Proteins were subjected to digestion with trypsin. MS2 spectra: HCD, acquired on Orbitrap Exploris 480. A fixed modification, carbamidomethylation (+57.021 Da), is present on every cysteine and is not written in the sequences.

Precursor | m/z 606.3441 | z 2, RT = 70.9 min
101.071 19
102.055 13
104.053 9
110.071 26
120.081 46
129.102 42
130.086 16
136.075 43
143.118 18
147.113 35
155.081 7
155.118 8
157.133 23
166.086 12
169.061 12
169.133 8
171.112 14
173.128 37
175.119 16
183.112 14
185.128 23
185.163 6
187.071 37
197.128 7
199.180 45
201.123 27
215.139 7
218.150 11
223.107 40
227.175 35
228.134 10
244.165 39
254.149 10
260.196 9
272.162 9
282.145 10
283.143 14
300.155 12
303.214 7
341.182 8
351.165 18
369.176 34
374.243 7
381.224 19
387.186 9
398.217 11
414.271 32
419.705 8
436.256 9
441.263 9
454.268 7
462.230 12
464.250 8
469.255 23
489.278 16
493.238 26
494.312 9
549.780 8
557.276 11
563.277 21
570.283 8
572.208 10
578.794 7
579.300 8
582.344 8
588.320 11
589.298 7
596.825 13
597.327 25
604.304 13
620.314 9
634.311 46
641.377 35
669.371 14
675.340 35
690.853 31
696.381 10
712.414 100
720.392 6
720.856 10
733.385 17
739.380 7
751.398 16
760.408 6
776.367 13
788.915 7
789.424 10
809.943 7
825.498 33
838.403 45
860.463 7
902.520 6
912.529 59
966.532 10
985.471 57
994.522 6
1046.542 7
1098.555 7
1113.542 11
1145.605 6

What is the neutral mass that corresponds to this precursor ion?
M = (m/z − 1.00728) × 2 = 1210.674 Da.

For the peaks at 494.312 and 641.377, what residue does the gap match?
Peak-to-peak difference 147.065; matches phenylalanine (F), residue mass 147.068.

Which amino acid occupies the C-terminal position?
Lysine (K).

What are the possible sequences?
EGLSIAFLHPK
Reliability: 0.99
Could also be: none in contention

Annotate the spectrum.
y1+ (147.113), y2+ (244.165), y3+ (381.224), y4+ (494.312), y5+ (641.377), y6+ (712.414), y7+ (825.498), y8+ (912.529), b2+ (187.071), b3+ (300.155), b4+ (387.186), y1-H2O+ (129.102), y1-NH3+ (130.086), b2-H2O+ (169.061), b3-H2O+ (282.145), b4-H2O+ (369.176), a1+ (102.055), a3+ (272.162), internal FLH (398.217), internal AFLH (469.255), H immonium (110.071), F immonium (120.081)

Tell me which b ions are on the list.
b2, b3 and b4.

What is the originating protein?
Methylmalonyl-CoA epimerase (mce, A0AB37MDU6, Bacteroides intestinalis), residues 112 to 122.

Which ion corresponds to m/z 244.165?
The signal at m/z 244.165 corresponds to y2+, namely the last 2 residues (PK), charge 1+.

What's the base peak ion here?
That peak, m/z 712.414, is y6+: the last 6 residues (AFLHPK), charge 1+.